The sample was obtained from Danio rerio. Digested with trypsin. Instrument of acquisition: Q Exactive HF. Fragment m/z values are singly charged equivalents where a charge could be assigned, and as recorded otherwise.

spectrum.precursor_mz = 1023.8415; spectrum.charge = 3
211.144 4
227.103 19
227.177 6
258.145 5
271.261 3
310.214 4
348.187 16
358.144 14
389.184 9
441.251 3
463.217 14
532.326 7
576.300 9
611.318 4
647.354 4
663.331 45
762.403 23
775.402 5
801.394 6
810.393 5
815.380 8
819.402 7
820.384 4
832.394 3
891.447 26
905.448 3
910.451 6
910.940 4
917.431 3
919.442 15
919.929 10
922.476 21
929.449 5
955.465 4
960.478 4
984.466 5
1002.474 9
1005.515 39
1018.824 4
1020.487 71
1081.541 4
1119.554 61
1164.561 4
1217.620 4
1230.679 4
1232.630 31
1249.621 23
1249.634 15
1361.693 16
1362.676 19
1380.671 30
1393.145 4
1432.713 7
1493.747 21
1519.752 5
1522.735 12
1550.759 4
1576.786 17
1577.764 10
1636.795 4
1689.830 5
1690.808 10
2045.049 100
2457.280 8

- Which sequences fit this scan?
  PIAHIDQFTPEMLGSAELVEEVSLDGSGK
Reliability: high, 99%

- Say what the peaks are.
  348.187 -> y4 | 463.217 -> y5 +D | 576.300 -> y6 +L | 663.331 -> y7 +S | 762.403 -> y8 +V | 891.447 -> y9 +E | 1020.487 -> y10 +E | 1119.554 -> y11 +V | 1232.630 -> y12 +L | 1361.693 -> y13 +E | 1432.713 -> y14 +A | 1519.752 -> y15 +S | 1576.786 -> y16 +G | 1689.830 -> y17 +L | 910.940 -> y18++ +M | 211.144 -> b2 +PI | 532.326 -> b5 +AHI | 647.354 -> b6 +D | 775.402 -> b7 +Q | 922.476 -> b8 +F | 1249.621 -> b11 +TPE | 1380.671 -> b12 +M | 1493.747 -> b13 +L | 1550.759 -> b14 +G | 819.402 -> b15++ +S | 919.442 -> b17++ +AE | 1002.474 -> y10-H2O | 905.448 -> b8-NH3 | 1005.515 -> b9-H2O | 1362.676 -> b12-H2O | 810.393 -> b15-H2O++ | 1690.808 -> b16-H2O | 910.451 -> b17-H2O++ | 1081.541 -> b20-NH3++ | 227.103 -> internal PE | 258.145 -> internal LGS | 358.144 -> internal PEM | 389.184 -> internal MLGS

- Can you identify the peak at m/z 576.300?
  m/z 576.300 is y6: the last 6 residues (LDGSGK), charge 1+.

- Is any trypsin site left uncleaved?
  No missed sites.

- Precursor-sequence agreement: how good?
  +0.5 ppm, based on a calculated m/z of 1023.8410.